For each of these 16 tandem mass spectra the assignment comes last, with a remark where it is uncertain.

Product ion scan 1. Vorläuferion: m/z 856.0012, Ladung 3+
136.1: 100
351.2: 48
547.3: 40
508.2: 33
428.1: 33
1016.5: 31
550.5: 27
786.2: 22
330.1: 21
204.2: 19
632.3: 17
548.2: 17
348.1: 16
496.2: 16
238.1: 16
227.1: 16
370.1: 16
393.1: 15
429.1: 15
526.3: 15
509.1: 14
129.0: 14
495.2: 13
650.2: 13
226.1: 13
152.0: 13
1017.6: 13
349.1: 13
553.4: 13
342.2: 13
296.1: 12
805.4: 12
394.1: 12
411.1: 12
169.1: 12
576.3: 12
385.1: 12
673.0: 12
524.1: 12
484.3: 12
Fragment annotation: nothing assigned
Candidate: unknown

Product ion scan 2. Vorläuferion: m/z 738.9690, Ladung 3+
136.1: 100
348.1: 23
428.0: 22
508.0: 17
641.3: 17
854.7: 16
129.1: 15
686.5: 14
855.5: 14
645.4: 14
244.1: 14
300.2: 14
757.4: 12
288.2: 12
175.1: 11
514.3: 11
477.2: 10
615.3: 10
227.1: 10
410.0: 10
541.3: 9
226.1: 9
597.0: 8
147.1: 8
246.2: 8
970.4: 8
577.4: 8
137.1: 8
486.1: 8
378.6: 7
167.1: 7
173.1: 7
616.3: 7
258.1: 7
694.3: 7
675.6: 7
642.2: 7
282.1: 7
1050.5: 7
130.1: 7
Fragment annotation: nothing assigned
Candidate: none found

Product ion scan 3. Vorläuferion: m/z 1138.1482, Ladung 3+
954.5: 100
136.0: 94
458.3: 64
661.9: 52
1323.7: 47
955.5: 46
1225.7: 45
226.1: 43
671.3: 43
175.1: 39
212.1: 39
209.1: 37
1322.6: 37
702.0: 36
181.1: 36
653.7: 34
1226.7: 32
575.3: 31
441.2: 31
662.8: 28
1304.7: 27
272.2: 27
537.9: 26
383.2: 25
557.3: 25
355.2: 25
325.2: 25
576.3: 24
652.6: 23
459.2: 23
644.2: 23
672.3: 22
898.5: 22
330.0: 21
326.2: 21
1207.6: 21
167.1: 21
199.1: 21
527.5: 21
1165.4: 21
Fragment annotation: nothing assigned
Candidate: none found

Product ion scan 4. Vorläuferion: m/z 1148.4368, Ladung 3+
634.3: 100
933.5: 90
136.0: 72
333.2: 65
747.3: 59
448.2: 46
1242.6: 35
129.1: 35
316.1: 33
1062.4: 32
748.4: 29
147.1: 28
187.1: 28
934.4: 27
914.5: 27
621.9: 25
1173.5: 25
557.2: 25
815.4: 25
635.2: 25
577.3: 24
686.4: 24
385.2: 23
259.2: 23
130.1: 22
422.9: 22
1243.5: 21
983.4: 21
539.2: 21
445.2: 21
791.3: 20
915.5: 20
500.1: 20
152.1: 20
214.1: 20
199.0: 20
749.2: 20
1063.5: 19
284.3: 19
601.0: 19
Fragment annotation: nothing assigned
Candidate: no peptide assigned

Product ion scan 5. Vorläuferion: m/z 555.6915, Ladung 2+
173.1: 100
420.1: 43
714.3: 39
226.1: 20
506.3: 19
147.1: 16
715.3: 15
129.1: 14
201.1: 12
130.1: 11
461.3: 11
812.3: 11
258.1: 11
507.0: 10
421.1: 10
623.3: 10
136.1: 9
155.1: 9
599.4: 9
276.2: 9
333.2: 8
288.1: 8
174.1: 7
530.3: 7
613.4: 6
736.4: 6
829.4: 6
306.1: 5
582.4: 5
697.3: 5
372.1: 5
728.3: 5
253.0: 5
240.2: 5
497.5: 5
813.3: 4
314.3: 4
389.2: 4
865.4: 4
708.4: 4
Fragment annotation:
y(1) +K	147.1
y(2) +E	276.2
y(3) +G	333.2
y(5) +GA	461.3
b(2) +SL	201.1
y(1)-H2O	129.1
y(2)-H2O	258.1
y(6)-H3PO4	530.3
y(7)-H3PO4	697.3
y(7)-H2O^2+	389.2
y(8)-H3PO4	812.3
a(2)	173.1
a(3)	288.1
parent-H3PO4^2+	507.0
y(8)-H3PO4 M+1	813.3
Candidate: SLDS[Phospho]S[Phospho]GAGEK
Estimated probability: 0.70
Could also be: S[Phospho]LDSS[Phospho]GAGEK (0.20); S[Phospho]LDS[Phospho]SGAGEK (0.05)

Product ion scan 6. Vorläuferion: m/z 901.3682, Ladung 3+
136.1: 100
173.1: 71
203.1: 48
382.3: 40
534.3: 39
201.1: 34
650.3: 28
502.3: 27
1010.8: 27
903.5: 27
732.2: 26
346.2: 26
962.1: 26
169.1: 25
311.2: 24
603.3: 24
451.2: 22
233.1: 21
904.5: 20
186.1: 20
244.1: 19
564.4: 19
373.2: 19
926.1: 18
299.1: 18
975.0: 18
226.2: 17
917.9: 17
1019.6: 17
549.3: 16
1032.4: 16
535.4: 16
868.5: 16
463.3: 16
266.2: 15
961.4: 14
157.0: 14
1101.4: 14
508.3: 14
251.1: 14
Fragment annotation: nothing assigned
Candidate: unknown

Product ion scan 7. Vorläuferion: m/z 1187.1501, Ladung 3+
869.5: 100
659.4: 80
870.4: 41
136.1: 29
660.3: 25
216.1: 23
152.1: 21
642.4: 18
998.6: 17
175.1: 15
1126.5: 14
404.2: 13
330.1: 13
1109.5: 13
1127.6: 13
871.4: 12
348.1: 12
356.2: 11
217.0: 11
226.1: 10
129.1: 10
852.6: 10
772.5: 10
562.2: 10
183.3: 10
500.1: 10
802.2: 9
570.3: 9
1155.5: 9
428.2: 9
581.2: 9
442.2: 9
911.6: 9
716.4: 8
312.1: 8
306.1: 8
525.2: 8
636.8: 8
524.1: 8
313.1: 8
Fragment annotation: nothing assigned
Candidate: no peptide assigned

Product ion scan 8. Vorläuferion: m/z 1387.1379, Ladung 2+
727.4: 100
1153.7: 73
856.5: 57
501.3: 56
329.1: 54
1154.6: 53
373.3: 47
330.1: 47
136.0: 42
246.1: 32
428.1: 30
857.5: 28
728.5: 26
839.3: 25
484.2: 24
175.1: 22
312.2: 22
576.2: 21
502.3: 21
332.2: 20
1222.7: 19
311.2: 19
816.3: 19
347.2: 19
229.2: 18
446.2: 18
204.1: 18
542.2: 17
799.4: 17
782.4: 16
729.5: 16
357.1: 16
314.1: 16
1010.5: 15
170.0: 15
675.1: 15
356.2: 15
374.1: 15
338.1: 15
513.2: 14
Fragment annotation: nothing assigned
Candidate: unassigned

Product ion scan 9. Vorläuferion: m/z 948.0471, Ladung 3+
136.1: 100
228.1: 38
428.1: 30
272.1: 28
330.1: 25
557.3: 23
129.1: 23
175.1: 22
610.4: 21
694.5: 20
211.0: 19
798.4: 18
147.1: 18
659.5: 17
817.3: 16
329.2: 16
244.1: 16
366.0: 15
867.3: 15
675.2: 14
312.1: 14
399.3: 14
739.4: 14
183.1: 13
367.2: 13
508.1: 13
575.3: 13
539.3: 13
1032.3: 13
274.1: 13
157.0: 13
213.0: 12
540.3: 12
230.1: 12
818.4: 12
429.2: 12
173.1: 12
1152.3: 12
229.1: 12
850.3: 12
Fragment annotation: nothing assigned
Candidate: no reliable match

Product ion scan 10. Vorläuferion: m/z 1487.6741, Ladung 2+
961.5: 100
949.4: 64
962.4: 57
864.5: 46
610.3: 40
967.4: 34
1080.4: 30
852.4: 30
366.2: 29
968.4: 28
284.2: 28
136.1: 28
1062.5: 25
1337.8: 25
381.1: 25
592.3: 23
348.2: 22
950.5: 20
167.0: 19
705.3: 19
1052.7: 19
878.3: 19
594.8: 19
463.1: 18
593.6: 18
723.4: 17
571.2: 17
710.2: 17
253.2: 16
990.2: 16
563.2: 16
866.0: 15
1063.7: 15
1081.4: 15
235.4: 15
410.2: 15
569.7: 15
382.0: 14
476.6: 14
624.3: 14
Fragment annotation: nothing assigned
Candidate: unassigned

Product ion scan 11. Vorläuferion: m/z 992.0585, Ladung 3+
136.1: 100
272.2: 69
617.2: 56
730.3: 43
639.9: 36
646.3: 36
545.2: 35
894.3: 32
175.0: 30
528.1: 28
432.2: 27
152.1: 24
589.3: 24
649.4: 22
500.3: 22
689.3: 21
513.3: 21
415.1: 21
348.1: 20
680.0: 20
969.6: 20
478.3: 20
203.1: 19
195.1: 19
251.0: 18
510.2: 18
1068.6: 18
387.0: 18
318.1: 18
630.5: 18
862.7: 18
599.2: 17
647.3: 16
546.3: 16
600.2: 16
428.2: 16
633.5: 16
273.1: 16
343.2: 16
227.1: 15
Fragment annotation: nothing assigned
Candidate: unknown

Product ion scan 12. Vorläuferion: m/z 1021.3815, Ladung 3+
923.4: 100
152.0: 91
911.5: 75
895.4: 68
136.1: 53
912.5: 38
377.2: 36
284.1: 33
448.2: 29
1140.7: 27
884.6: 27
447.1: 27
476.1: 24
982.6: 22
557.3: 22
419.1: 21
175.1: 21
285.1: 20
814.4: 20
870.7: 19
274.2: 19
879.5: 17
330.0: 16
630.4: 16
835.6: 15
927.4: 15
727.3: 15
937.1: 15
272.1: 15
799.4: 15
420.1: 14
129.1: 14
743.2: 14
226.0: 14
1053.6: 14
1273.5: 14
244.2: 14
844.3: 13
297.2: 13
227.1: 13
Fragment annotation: nothing assigned
Candidate: no confident match

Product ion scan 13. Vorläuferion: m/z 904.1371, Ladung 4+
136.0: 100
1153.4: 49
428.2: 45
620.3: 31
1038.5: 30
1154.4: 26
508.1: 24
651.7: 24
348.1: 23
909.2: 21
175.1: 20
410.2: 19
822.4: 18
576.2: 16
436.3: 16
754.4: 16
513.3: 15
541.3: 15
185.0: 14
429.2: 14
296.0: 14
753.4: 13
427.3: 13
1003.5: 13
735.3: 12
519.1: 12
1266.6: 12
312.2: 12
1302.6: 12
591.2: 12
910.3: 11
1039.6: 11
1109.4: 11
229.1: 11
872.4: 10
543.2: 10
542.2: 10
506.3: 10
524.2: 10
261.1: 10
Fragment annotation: nothing assigned
Candidate: no confident match

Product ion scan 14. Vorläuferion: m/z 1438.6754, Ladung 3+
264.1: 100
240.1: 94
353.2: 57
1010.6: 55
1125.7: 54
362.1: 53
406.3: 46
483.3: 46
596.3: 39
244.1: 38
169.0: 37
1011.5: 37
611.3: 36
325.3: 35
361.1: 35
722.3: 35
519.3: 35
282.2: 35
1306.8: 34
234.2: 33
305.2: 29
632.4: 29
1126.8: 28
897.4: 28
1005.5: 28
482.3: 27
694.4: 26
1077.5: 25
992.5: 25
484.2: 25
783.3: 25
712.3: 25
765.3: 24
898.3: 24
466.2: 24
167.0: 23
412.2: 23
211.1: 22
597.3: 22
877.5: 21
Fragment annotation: nothing assigned
Candidate: no confident match

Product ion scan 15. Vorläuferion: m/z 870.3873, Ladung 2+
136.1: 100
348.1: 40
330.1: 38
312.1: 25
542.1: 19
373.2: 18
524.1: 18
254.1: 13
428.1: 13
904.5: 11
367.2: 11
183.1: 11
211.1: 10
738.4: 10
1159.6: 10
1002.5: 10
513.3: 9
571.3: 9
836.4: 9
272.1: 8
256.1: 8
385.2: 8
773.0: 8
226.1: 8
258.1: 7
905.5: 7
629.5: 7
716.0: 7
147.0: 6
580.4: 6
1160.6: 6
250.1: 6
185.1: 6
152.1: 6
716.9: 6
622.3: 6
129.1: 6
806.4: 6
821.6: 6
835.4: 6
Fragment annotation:
y(1) +K	147.0
y(3) +PE	373.2
y(7)	836.4
b(2) +LP	211.1
b(4) +SS	385.2
b(9)	904.5
y(1)-H2O	129.1
y(2)-H2O	258.1
y(5)-H3PO4	513.3
y(7)-H3PO4	738.4
y(9)-H3PO4	1002.5
b(4)-H2O	367.2
b(7)-H2O	622.3
b(9)-H3PO4	806.4
a(2)	183.1
Candidate: LPSSPASPS[Phospho]PKGT[Phospho]PEK
Estimated probability: 0.80
Could also be: LPSSPAS[Phospho]PSPKGT[Phospho]PEK (0.15)

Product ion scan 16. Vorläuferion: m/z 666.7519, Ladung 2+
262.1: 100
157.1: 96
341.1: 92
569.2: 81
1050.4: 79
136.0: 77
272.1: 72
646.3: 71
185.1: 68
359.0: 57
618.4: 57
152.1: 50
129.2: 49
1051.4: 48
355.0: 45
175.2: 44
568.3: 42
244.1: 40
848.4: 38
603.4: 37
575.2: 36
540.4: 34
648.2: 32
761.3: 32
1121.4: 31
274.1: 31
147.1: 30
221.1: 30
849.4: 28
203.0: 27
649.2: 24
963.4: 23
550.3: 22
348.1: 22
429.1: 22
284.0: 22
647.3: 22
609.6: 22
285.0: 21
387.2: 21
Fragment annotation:
y(1) +R	175.2
y(2) +S	262.1
b(2) +LA	185.1
b(3) +S	272.1
b(4) +D	387.2
y(6)-H3PO4	646.3
y(7)-H3PO4	761.3
y(8)-H3PO4	848.4
y(9)-H3PO4	963.4
y(10)-H3PO4	1050.4
y(11)-H3PO4	1121.4
a(3)	244.1
a(2) or y(1)-H2O	157.1
y(6)-H3PO4 M+1	647.3
y(10)-H3PO4 M+1	1051.4
Candidate: LASDSDAES[Phospho]DSR
Estimated probability: 0.75
Could also be: LASDSDAESDS[Phospho]R (0.20)

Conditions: Taxon: Mus musculus. The peptides were measured on Orbitrap Fusion Lumos. Fragment m/z values are accurate only to about 0.5.